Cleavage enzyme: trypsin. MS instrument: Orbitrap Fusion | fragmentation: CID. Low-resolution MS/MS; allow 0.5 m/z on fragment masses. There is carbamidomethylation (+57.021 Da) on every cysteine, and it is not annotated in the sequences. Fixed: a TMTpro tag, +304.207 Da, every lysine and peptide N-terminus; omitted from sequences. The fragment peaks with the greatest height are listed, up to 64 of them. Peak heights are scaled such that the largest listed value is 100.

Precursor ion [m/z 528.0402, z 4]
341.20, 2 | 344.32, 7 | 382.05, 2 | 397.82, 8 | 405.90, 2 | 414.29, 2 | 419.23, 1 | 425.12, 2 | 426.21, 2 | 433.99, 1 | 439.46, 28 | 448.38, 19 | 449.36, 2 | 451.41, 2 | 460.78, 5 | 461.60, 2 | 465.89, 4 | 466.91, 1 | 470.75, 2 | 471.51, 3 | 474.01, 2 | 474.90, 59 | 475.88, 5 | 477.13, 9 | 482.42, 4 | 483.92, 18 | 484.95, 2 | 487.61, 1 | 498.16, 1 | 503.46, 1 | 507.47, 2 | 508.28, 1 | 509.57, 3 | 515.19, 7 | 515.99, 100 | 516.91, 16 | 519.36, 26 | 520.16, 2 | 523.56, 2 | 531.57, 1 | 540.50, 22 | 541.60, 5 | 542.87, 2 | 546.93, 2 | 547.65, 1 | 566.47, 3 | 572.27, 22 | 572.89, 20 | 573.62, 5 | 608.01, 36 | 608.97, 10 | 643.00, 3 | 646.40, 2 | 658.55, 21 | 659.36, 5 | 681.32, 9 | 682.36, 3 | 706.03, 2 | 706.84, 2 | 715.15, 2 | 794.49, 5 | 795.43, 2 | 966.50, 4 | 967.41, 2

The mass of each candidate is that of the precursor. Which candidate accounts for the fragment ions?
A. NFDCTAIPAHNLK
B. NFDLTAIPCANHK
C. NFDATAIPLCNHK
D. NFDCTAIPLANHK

NFDLTAIPCANHK, candidate B. Number of matched b and y ions: 7 for A, 18 for B, 7 for C and 7 for D.

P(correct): 0.99
Assignments:
* 397.82 = b4++
* 439.46 = y9+++
* 448.38 = b5++
* 451.41 = y1
* 474.90 = b6-H2O++
* 477.13 = y10+++
* 483.92 = b6++
* 515.99 = y6++
* 540.50 = b7++
* 566.47 = b2
* 572.27 = y7++
* 608.01 = y8++
* 658.55 = y9++
* 681.32 = b3
* 682.36 = b3 iso1
* 794.49 = b4
* 795.43 = b4 iso1
* 966.50 = b6
* 967.41 = b6 iso1